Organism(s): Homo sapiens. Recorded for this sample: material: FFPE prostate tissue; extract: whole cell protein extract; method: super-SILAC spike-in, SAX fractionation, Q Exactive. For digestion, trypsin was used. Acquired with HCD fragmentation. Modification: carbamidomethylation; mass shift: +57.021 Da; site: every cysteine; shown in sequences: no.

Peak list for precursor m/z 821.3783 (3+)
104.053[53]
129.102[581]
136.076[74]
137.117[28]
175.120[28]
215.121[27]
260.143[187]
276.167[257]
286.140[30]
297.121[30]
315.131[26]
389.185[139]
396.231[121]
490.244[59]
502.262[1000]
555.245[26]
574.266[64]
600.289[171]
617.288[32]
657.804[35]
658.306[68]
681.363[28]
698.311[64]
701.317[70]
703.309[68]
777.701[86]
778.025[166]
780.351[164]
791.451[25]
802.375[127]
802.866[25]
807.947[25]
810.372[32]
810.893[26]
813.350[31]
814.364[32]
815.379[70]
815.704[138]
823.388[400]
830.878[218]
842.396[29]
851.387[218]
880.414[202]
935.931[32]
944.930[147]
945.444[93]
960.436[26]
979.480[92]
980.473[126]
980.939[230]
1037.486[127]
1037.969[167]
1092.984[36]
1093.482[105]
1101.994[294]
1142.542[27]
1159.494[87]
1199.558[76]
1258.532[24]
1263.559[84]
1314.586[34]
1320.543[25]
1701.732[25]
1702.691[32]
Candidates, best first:
1. MKENAEVGTTSN(deam)GYKAYDPETR	99%
PTMs: deamidation on N12
Chemical formula: C103H160N28O40S
Calculated monoisotopic mass: 2461.1067 Da
Mass error: +2.6 ppm
Matched intensity: 68%
Backbone bonds with an ion: 18 of 21
Organism: Homo sapiens
Order taken from the database: N4-A5, G8-T9, P19-E20
Matched peaks:
175.120 → y1
276.167 → y2
502.262 → y4
617.288 → y5
780.351 → y6
851.387 → y7
979.480 → y8
490.244 → y8²⁺
1142.542 → y9
1199.558 → y10
600.289 → y10²⁺
1314.586 → y11
657.804 → y11²⁺
701.317 → y12²⁺
830.878 → y15²⁺
880.414 → y16²⁺
944.930 → y17²⁺
1037.486 → y19²⁺
1101.994 → y20²⁺
777.701 → y21³⁺
260.143 → b2
389.185 → b3
574.266 → b5
703.309 → b6
802.375 → b7
960.436 → b9
1263.559 → b12
980.939 → b18²⁺
935.931 → y17-H2O²⁺
1092.984 → y20-H2O²⁺
1093.482 → y20-NH3²⁺
815.379 → p-H2O³⁺
815.704 → p-NH3³⁺
286.140 → internal-EVG
297.121 → internal-ENA-H2O
315.131 → internal-ENA
104.053 → Imm-M
136.076 → Imm-Y